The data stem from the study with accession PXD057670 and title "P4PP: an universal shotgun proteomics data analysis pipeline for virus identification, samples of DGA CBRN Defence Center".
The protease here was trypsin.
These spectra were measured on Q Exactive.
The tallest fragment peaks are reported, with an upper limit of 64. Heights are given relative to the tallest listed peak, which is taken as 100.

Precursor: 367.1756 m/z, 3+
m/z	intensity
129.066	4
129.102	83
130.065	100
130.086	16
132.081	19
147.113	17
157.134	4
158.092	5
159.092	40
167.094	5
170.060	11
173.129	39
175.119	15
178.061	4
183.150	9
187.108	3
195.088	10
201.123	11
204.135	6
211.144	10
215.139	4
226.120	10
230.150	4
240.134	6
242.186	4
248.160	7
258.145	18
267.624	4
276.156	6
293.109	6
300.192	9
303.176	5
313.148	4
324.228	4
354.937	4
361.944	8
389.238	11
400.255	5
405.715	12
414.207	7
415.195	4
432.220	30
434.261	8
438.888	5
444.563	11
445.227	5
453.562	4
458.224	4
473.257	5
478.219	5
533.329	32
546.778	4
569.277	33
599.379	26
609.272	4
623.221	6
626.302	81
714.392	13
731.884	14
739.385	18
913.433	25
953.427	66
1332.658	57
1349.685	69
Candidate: WCAIGHQER
Assignment confidence: secure, 99%
Other contenders: -
Mods: none; Molecular formula: C47H70N16O13S; Precursor error: +1.9 ppm; Intensity explained: 25%; Bonds covered: 7 of 8; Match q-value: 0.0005; From protein: Serotransferrin (TF, Q29443); Residues the ladder does not order: Q7-E8
Annotation: 158.092: y1-NH3; 159.092: imm W; 175.119: y1; 405.715: y7++; 414.207: y3-H2O; 415.195: y3-NH3; 432.220: y3; 569.277: y4; 609.272: y5-NH3; 626.302: y5; 739.385: y6; 913.433: y8